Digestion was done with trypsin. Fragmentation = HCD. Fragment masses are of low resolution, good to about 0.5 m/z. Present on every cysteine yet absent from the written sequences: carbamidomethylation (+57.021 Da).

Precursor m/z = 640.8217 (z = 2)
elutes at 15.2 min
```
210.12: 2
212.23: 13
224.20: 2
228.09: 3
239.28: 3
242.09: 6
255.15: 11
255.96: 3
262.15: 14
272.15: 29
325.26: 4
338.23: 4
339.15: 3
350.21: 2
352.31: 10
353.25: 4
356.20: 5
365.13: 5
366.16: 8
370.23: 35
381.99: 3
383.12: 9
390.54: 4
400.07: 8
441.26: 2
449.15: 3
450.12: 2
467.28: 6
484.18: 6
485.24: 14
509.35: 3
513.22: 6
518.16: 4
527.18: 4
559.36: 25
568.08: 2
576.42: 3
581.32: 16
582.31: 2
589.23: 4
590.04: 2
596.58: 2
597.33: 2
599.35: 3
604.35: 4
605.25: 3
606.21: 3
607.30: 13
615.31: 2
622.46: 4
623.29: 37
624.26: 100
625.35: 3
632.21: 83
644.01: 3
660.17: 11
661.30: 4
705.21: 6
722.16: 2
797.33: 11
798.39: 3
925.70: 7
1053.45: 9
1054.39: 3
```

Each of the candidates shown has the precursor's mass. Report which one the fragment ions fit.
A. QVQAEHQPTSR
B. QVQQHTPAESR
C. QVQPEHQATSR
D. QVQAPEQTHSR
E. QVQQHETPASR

Final answer: B, QVQQHTPAESR. Matches among the b and y ions: 7 for A, 12 for B, 9 for C, 7 for D and 10 for E.

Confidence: 99%
Ions assigned: 262.15 (y2); 559.36 (y5); 660.17 (y6); 797.33 (y7); 1053.45 (y9); 228.09 (b2); 356.20 (b3); 484.18 (b4); 722.16 (b6); 210.12 (b2-18); 338.23 (b3-18); 467.28 (b4-17); 604.35 (b5-17); 705.21 (b6-17); 661.30 (y6 13C); 798.39 (y7 13C); 1054.39 (y9 13C)